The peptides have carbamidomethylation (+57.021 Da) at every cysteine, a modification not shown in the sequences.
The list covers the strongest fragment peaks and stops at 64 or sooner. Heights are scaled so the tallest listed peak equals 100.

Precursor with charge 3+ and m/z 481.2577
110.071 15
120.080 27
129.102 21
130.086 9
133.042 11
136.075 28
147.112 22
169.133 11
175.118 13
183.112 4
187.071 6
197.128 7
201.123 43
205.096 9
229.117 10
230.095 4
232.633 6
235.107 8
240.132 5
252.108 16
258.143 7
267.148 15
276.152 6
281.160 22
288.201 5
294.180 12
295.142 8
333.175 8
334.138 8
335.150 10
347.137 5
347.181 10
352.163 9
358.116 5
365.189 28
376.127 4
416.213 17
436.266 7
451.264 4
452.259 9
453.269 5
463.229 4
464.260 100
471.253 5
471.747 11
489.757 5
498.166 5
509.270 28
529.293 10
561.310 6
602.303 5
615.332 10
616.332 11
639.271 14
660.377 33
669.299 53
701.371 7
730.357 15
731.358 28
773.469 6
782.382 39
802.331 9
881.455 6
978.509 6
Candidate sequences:
- HNLVPVLCGSAFK (very high)
Modified residues: only the fixed ones | Elemental formula: C65H104N18O17S | Theoretical neutral mass: 1440.7548 Da | Error: -2.4 ppm | Matched intensity: 58% | Cleavages seen: 10 of 12
Labelled peaks: 110.07 is imm H, 120.08 is imm F, 129.10 is y1-H2O, 130.09 is y1-NH3, 133.04 is imm C(cam), 147.11 is y1, 169.13 is int. VP-CO, 183.11 is y3 2+, 197.13 is int. VP, 232.63 is b4 2+, 252.11 is b2, 281.16 is b5 2+, 294.18 is y2, 335.15 is y6 2+, 347.18 is b3-H2O, 365.19 is b3, 376.13 is int. CGSA, 436.27 is a4, 464.26 is b4, 489.76 is y9 2+, 509.27 is y5, 561.31 is b5, 660.38 is b6, 669.30 is y6, 773.47 is b7, 782.38 is y7, 881.46 is y8, 978.51 is y9

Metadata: The sample: organism: Synechococcus; treatment: cyanophage infection. Proteolysis was carried out with trypsin. MS/MS on Q Exactive, fragmentation by HCD.